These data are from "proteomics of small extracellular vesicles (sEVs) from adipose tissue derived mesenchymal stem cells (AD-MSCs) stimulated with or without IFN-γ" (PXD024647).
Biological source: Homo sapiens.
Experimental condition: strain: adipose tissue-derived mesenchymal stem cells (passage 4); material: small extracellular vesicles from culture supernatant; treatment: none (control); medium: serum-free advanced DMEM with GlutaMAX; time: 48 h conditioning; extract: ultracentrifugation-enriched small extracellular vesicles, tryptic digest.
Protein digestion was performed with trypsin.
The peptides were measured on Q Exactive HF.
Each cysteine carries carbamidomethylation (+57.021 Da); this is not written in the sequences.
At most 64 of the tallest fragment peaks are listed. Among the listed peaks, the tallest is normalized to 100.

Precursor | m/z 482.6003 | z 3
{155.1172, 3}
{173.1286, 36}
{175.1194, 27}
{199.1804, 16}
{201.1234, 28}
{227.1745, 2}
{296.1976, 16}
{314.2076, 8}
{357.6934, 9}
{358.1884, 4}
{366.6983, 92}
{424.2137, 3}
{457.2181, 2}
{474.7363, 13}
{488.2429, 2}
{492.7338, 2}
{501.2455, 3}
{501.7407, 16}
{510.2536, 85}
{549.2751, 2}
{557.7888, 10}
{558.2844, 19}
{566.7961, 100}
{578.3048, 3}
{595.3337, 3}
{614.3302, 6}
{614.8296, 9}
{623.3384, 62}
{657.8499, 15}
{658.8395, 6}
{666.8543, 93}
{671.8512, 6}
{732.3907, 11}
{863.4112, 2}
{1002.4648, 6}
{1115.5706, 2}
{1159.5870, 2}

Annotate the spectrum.
a2 (173.1286), y1 (175.1194), internal-II-CO (199.1804), b2 (201.1234), internal-II (227.1745), b3-H2O (296.1976), b3 (314.2076), y5-H2O²⁺ (357.6934), y5-NH3²⁺ (358.1884), y5²⁺ (366.6983), y6²⁺ (424.2137), y7²⁺ (474.7363), y8-H2O²⁺ (501.2455), y8-NH3²⁺ (501.7407), y8²⁺ (510.2536), y9-H2O²⁺ (557.7888), b10²⁺ (558.2844), y9²⁺ (566.7961), y4-NH3 (578.3048), y4 (595.3337), y10-H2O²⁺ (614.3302), y10-NH3²⁺ (614.8296), y10²⁺ (623.3384), y11-H2O²⁺ (657.8499), y11²⁺ (666.8543), y5 (732.3907), b10 (1115.5706)

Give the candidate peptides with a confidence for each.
{"LSIIATDHTYRR": "high"}